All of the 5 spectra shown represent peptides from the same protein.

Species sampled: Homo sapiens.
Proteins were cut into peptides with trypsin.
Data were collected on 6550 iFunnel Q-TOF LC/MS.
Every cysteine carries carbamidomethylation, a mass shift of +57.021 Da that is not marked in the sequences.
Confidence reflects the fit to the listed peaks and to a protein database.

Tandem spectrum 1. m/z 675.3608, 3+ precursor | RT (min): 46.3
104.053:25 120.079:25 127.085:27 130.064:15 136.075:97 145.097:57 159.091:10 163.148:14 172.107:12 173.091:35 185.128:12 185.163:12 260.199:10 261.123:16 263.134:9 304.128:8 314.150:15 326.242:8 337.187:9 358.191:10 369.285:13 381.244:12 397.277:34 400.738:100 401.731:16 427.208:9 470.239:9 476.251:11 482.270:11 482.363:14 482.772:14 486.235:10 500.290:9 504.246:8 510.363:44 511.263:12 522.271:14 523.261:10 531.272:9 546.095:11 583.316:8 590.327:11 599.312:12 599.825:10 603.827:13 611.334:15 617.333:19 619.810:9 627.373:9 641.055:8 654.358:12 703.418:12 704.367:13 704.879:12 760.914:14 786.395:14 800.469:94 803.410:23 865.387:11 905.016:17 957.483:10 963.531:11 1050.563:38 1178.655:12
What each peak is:
400.738: y7^2
136.075: imm(Y)
800.469: y7
145.097: a2
1050.563: y9
173.091: b2
104.053: imm(M)
803.410: b7
617.333: b6
261.123: YP internal
611.334: y10^2
760.914: y12^2
522.271: b9-H2O^2
704.367: y11^2
703.418: y6
185.128: IA internal
599.312: b6-H2O
654.358: PLVCIA internal
482.270: y8^2
590.327: y5
963.531: y8
476.251: a5
159.091: imm(W)
486.235: b5-H2O
957.483: b8-NH3
470.239: PLVC internal
531.272: b9^2
504.246: b5
304.128: b3
Interpretation: TAMSLLWK[Carbamyl]SYPLVCIAK (strong)

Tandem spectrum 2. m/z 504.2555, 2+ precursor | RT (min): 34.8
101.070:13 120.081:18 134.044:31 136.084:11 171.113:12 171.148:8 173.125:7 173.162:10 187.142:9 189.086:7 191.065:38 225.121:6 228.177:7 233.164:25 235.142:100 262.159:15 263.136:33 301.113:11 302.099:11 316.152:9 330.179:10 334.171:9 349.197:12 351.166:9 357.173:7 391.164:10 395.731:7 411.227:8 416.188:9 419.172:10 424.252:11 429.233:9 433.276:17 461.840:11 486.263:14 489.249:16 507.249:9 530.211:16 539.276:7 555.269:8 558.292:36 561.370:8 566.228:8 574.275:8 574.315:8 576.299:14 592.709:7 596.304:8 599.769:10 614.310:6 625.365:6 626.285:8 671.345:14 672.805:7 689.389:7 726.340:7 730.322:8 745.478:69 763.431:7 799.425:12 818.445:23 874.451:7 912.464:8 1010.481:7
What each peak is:
191.065: y2
558.292: b5-H2O
134.044: y1
233.164: a2
120.081: imm(F)
530.211: y5-NH3
576.299: b5
101.070: imm(Q)
799.425: b7-H2O
301.113: y3-H2O
302.099: y3-NH3
330.179: b3-H2O
429.233: LSLD internal
730.322: y7-NH3
874.451: b8
689.389: b6
357.173: DLQ internal
Interpretation: FLSLDLQGD (very strong)

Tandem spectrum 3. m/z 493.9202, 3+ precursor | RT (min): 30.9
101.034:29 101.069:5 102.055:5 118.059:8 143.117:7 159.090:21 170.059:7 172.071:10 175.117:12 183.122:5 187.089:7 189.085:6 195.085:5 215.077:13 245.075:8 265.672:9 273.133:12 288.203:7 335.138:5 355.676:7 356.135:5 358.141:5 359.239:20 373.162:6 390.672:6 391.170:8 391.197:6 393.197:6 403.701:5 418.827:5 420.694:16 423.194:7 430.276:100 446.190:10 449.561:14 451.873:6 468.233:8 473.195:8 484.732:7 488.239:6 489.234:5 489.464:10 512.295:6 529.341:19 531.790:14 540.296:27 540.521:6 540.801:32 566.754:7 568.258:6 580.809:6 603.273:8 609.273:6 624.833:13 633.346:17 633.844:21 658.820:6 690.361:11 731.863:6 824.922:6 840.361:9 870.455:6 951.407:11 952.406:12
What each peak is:
430.276: y4
540.801: y10^2 iso1
101.034: b1
540.296: y10^2
633.844: y11^2 iso1
159.090: imm(W)
359.239: y3
529.341: y5
633.346: y11^2
531.790: y10-NH3^2
215.077: b2
624.833: y11-NH3^2
952.406: b8 iso1
175.117: y1
951.407: b8
690.361: y12^2
423.194: GHLD internal
288.203: y2
373.162: a3
488.239: parent-NH3^3
101.069: imm(Q)
195.085: GH internal
Interpretation: [Carbamyl]-GNWGHLDQVAALR (strong)

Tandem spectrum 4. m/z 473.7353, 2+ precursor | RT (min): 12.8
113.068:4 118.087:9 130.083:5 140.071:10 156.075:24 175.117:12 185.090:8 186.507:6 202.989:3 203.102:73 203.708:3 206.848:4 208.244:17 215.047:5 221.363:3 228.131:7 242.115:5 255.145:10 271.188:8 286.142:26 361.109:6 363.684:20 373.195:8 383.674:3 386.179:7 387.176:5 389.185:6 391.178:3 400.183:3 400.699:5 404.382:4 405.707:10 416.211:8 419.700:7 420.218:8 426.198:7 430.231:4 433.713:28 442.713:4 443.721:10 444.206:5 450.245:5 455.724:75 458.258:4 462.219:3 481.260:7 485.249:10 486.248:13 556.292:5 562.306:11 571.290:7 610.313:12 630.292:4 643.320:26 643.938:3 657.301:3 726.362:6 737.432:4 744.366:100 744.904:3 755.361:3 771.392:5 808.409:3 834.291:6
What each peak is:
744.366: y7
203.102: b2
643.320: y6
286.142: b3-H2O
156.075: y1
363.684: y7-H2O^2
485.249: y4
255.145: y2
185.090: b2-H2O
386.179: y3
726.362: y7-H2O
389.185: SAVM internal
444.206: b5-H2O
556.292: y5
391.178: b4
462.219: b5
Interpretation: TTTSAVMVH (very strong)

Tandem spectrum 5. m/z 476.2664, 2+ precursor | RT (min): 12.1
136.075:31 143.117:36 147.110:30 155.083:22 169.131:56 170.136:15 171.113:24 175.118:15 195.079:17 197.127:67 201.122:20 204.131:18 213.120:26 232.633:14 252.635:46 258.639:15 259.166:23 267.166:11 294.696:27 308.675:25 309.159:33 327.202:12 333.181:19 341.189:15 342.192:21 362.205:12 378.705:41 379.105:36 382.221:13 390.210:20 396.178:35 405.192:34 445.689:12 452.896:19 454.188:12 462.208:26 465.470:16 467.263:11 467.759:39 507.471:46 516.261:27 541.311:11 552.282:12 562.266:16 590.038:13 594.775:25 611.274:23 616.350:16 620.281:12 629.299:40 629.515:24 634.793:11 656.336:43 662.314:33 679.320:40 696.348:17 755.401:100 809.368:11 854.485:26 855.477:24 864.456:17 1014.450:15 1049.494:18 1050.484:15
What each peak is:
755.401: y7
197.127: b2
169.131: a2
656.336: y6
467.759: parent-NH3^2
147.110: y1
854.485: y8
204.131: y2
341.189: y3
170.136: a2 iso1
541.311: y5
467.263: parent-H2O^2
Interpretation: PVVDTVHGK (very strong)

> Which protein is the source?
Liver carboxylesterase 1 (CES1, P23141).

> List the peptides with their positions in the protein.
PVVDTVHGK (24-32), GNWGHLDQVAALR (187-199), TTTSAVMVH (276-284), FLSLDLQGD (303-311), TAMSLLWKSYPLVCIAK (377-393).

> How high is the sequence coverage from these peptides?
They cover 10% of the protein, 57 of its 567 residues.